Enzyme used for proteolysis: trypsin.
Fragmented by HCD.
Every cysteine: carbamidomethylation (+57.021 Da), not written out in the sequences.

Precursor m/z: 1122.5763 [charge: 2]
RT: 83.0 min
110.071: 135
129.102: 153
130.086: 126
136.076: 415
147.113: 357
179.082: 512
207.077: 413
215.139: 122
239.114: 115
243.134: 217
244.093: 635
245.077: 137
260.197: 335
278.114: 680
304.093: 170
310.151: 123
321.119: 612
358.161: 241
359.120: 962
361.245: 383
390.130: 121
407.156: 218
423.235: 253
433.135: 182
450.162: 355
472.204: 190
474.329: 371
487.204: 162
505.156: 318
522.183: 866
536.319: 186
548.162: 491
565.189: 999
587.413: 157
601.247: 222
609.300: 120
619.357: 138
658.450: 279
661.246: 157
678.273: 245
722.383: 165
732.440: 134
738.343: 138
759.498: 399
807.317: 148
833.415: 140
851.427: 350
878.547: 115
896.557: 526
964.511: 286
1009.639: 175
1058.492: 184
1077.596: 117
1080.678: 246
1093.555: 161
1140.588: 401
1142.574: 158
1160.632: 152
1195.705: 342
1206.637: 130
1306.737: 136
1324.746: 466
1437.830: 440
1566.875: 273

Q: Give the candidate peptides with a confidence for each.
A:
* [Carbamyl]-YNEDLELEDAIHTAILTLK	confident, 99%

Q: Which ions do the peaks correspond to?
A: {"147.113": "y1", "260.197": "y2", "361.245": "y3", "474.329": "y4", "587.413": "y5", "658.450": "y6", "759.498": "y7", "896.557": "y8", "1009.639": "y9", "1080.678": "y10", "1195.705": "y11", "1324.746": "y12", "1437.830": "y13", "1566.875": "y14", "207.077": "b1", "321.119": "b2", "450.162": "b3", "565.189": "b4", "678.273": "b5", "807.317": "b6", "129.102": "y1-18", "130.086": "y1-17", "878.547": "y8-18", "1306.737": "y12-18", "304.093": "b2-17", "433.135": "b3-17", "548.162": "b4-17", "661.246": "b5-17", "179.082": "a1", "215.139": "internal LT", "239.114": "internal HT", "243.134": "internal LE", "244.093": "internal NE", "245.077": "internal ED", "310.151": "internal HTA", "358.161": "internal EDL", "359.120": "internal NED", "423.235": "internal AIHT", "472.204": "internal NEDL", "487.204": "internal EDLE", "110.071": "H immonium", "136.076": "Y immonium"}

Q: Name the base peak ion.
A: mz=565.189; ion=b4; description=the first 4 residues (YNED), charge 1+

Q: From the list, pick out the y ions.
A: y1, y2, y3, y4, y5, y6, y7, y8, y9, y10, y11, y12, y13 and y14.